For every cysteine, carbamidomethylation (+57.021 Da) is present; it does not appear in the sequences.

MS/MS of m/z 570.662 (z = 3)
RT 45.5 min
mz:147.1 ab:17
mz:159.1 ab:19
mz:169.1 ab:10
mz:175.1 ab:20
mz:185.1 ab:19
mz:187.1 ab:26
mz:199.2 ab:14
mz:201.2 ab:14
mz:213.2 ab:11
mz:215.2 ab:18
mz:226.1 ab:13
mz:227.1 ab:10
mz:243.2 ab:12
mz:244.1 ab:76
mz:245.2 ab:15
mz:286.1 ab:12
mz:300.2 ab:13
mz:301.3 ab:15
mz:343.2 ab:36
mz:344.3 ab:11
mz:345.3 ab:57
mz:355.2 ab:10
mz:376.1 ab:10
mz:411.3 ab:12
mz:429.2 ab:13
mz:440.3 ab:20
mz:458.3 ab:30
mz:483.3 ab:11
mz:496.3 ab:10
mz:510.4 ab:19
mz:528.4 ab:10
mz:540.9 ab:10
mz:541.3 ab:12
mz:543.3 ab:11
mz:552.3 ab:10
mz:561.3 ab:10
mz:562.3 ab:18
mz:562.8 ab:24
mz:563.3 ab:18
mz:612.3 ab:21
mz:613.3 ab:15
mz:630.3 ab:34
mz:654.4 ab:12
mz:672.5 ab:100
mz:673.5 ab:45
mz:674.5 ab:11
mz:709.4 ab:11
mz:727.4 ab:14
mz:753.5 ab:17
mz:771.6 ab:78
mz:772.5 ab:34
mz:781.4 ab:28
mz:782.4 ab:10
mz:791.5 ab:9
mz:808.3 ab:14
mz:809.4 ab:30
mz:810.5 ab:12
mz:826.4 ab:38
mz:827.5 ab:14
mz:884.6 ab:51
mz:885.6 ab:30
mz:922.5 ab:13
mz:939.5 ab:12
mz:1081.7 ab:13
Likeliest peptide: ADIENSPVIVTLLTPK (99%)
Modified residues: none
Matched intensity: 60%
Bonds covered: 13 of 15
From protein: Fumarate lyase (Nmar_1260, A9A1H7)
Position in protein: 398-413
Residues the ladder does not order: A1-D2, T11-L12
Fragment assignments:
- y1, 147.1
- y2, 244.1
- y3, 345.3
- y4, 458.3
- y6, 672.5
- y7, 771.6
- y8, 884.6
- y10++, 540.9
- b2, 187.1
- b3, 300.2
- b4, 429.2
- b5, 543.3
- b6, 630.3
- b7, 727.4
- b8, 826.4
- b9, 939.5
- y4-H2O, 440.3
- y6-H2O, 654.4
- b2-H2O, 169.1
- b6-H2O, 612.3
- b11-H2O++, 561.3
- a2, 159.1
- y7-H2O or y14-H2O++, 753.5
- y6 M+1, 673.5
- y7 M+1, 772.5
- b8 M+1, 827.5
- y8 M+1, 885.6

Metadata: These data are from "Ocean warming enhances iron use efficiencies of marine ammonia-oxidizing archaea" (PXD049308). Species of origin: Nitrosopumilus maritimus SCM1. Sample conditions: strain: SCM1; material: whole cells; medium: trace metal clean medium with 1 mM ammonia. The sample was digested using trypsin. Tandem mass spectra were obtained on Orbitrap Fusion. Fragment tolerance: 0.5 m/z.